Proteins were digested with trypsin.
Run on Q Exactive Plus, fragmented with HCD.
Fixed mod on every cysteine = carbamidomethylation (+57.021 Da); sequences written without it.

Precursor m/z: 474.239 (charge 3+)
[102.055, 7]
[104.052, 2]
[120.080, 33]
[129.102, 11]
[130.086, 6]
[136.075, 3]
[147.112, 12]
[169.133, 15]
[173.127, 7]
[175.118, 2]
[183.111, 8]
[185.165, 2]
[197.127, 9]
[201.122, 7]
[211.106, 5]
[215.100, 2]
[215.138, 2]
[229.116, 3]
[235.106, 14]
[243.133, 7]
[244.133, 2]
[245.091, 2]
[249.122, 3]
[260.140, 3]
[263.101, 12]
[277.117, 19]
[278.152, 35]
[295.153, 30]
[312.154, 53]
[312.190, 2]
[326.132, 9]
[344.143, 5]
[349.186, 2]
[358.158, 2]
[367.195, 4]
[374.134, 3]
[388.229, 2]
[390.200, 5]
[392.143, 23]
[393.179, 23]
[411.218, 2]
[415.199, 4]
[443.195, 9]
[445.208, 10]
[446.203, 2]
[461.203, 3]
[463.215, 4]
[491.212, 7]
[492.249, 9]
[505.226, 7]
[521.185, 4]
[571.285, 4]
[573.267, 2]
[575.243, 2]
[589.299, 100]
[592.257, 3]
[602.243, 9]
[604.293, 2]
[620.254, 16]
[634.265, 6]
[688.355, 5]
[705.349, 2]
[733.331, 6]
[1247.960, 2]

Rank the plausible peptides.
* EVDFELVPVDMK, 99%

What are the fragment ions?
y1 at 147.112, y2 at 278.152, y3 at 393.179, y4 at 492.249, y5 at 589.299, y5^2 at 295.153, b2 at 229.116, b3 at 344.143, b4 at 491.212, b5 at 620.254, b6 at 733.331, y1-H2O at 129.102, y1-NH3 at 130.086, y2-H2O at 260.140, y5-H2O at 571.285, b2-H2O at 211.106, b3-H2O at 326.132, b5-H2O at 602.243, a1 at 102.055, a2 at 201.122, a4 at 463.215, a5 at 592.257, internal-VP-CO at 169.133, internal-VP at 197.127, internal-VD at 215.100, internal-EL-CO at 215.138, internal-DF-CO at 235.106, internal-EL at 243.133, internal-FE-CO at 249.122, internal-DF at 263.101, internal-FE at 277.117, internal-PVD at 312.154, internal-DFE-H2O at 374.134, internal-FEL at 390.200, internal-DFE at 392.143, internal-PVDM at 443.195, internal-DFEL at 505.226, immonium M at 104.052, immonium F at 120.080

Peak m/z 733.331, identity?
The annotation at m/z 733.331 is b6, which stands for the first 6 residues (EVDFEL), charge 1+.